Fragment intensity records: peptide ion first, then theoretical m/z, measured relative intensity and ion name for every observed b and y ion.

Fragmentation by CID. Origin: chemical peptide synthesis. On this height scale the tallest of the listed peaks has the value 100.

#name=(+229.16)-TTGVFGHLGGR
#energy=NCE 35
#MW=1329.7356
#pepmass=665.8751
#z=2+
m/e|rel. int.|Annotation
232.140|2|y2
289.162|9|y3
331.218|29|b1
372.201|2|y7++
402.246|17|y4
421.735|2|y8++
432.266|15|b2
450.246|2|y9++
465.256|100|b7++
489.287|35|b3
500.770|6|y10++
521.798|47|b8++
539.305|13|y5
550.309|30|b9++
578.819|33|b10++
588.355|61|b4
596.326|39|y6
735.424|37|b5
743.395|61|y7
792.445|76|b6
842.463|23|y8
899.485|56|y9
929.504|40|b7
1000.532|72|y10
1042.588|13|b8
1099.610|4|b9
1156.631|23|b10

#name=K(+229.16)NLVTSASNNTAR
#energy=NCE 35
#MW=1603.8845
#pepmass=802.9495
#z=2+
m/e|rel. int.|Annotation
347.204|3|y3
436.774|2|b6++
461.247|2|y4
472.308|13|b2
510.757|2|y10++
515.808|3|b8++
567.299|2|y11++
572.830|4|b9++
575.290|6|y5
585.392|19|b3
624.321|5|y12++
629.851|6|b10++
662.322|12|y6
680.375|10|b11++
684.461|47|b4
715.894|6|b12++
733.359|10|y7
785.508|100|b5
820.391|9|y8
872.540|9|b6
921.438|24|y9
943.577|14|b7
1020.507|16|y10
1030.609|7|b8
1133.591|9|y11
1144.652|6|b9
1247.634|4|y12
1258.695|5|b10
1359.743|5|b11
1430.780|13|b12

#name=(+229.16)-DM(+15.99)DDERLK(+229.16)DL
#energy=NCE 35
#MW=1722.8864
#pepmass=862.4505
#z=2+
m/e|rel. int.|Annotation
345.197|4|b1
501.811|8|y6++
559.324|4|y7++
607.260|8|b3
690.356|23|y9++
717.471|4|y4
722.286|15|b4
739.390|8|b8++
796.903|100|b9++
873.572|4|y5
1002.615|31|y6
1117.641|15|y7

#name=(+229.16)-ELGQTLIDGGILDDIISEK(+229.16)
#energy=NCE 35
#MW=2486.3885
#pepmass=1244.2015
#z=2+
m/e|rel. int.|Annotation
359.213|8|b1
376.276|5|y1
472.297|6|b2
505.318|6|y2
529.318|1|b3
592.350|17|y3
657.377|18|b4
705.434|6|y4
752.409|1|y12++
758.425|14|b5
818.518|24|y5
871.509|32|b6
933.545|42|y6
980.046|1|y16++
984.593|23|b7
1048.572|16|y7
1099.620|100|b8
1156.641|7|b9
1161.656|18|y8
1213.663|14|b10
1274.740|7|y9
1326.747|8|b11
1331.762|3|y10
1388.783|99|y11
1439.831|11|b12
1503.810|30|y12
1554.858|10|b13
1616.894|11|y13
1669.885|18|b14
1729.979|5|y14
1782.969|9|b15
1831.026|6|y15
1896.053|7|b16
1959.085|1|y16

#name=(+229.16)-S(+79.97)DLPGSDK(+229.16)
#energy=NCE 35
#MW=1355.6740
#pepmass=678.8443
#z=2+
m/e|rel. int.|Annotation
366.708|4|y5++
376.276|71|y1
397.169|11|b1
423.250|1|y6++
480.764|2|y7++
491.303|11|y2
512.195|65|b2
578.335|9|y3
625.280|66|b3
635.356|29|y4
722.332|2|b4
732.409|100|y5
779.354|3|b5
845.493|77|y6
866.386|3|b6
960.520|16|y7
981.413|25|b7

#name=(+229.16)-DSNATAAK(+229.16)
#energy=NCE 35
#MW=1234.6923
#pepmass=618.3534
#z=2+
m/e|rel. int.|Annotation
345.197|40|b1
376.276|100|y1
402.742|6|y6++
432.229|19|b2
447.313|37|y2
518.350|33|y3
546.272|38|b3
690.435|23|y5
718.357|15|b5
789.394|37|b6
804.478|17|y6
860.431|21|b7
891.510|44|y7

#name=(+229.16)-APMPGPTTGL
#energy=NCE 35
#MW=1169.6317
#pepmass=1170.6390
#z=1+
m/e|rel. int.|Annotation
398.260|2|b2
488.271|7|y5
529.301|33|b3
545.293|1|y6
626.353|2|b4
642.346|100|y7
683.375|9|b5
773.386|4|y8
870.439|61|y9
881.475|8|b7
982.523|19|b8
1039.544|23|b9

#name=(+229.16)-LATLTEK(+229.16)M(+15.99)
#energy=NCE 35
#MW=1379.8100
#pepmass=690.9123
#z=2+
m/e|rel. int.|Annotation
343.254|28|b1
377.204|1|y4++
414.291|25|b2
515.339|18|b3
523.311|19|y2
608.389|100|b7++
628.423|24|b4
652.354|9|y3
729.471|10|b5
753.401|18|y4
858.513|29|b6
866.485|12|y5
967.533|18|y6
1038.570|29|y7
1215.771|3|b7

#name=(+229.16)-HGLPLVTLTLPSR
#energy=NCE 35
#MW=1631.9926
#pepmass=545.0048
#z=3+
m/e|rel. int.|Annotation
269.171|1|b3++
317.697|4|b4++
343.713|3|y6++
359.204|56|y3
374.239|25|b5++
394.237|5|y7++
423.774|2|b6++
424.251|31|b2
443.771|3|y8++
472.288|37|y4
474.297|43|b7++
530.839|31|b8++
537.335|15|b3
573.336|100|y5
581.363|37|b9++
637.905|25|b10++
686.420|16|y6
747.471|6|b5
787.467|19|y7
846.540|7|b6
886.536|4|y8
947.588|2|b7

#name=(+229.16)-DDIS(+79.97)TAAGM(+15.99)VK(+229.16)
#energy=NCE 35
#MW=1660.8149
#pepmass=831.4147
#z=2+
m/e|rel. int.|Annotation
345.197|7|b1
376.276|11|y1
460.224|9|b2
475.344|2|y2
545.264|2|y8++
573.308|7|b3
601.806|1|y9++
622.380|1|y3
679.401|4|y4
740.307|1|b4
750.438|100|y5
821.475|5|y6
912.391|1|b6
922.523|6|y7
983.428|4|b7
1040.450|1|b8
1089.521|4|y8
1187.485|2|b9
1202.605|3|y9
1286.554|3|b10
1317.632|1|y10

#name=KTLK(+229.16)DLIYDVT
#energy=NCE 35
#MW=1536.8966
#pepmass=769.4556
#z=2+
m/e|rel. int.|Annotation
408.263|18|b5++
464.805|6|b6++
521.347|7|b7++
602.879|5|b8++
660.392|100|b9++
709.926|42|b10++
815.519|4|b5
1041.687|3|b7

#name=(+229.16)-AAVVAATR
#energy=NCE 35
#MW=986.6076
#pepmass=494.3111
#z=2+
m/e|rel. int.|Annotation
175.119|57|y1
259.158|26|y5++
276.167|6|y2
301.207|40|b1
344.211|8|y7++
347.204|6|y3
372.244|41|b2
418.241|14|y4
471.313|100|b3
517.309|30|y5
570.381|81|b4
616.378|47|y6
641.418|87|b5
687.415|70|y7
712.456|90|b6
813.503|59|b7

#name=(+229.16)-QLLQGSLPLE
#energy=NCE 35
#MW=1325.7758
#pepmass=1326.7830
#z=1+
m/e|rel. int.|Annotation
471.313|8|b2
584.397|13|b3
712.456|22|b4
769.477|13|b5
856.509|53|b6
969.562|100|y9
1066.646|4|b8
1179.730|27|b9

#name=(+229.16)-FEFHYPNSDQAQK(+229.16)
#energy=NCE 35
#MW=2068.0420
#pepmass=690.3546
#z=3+
m/e|rel. int.|Annotation
376.276|27|y1
377.239|5|b1
395.708|43|b4++
453.248|1|y6++
477.240|27|b5++
504.334|33|y2
506.281|18|b2
510.270|1|y7++
525.766|3|b6++
558.796|100|y8++
575.371|33|y3
582.787|16|b7++
626.303|8|b8++
640.328|42|y9++
653.350|26|b3
703.430|31|y4
708.857|3|y10++
747.846|25|b10++
782.391|10|y11++
783.365|30|b11++
790.409|60|b4
818.457|14|y5
847.394|2|b12++
905.489|16|y6
953.472|91|b5
1019.532|6|y7
1050.525|3|b6
1116.585|34|y8
1279.648|2|y9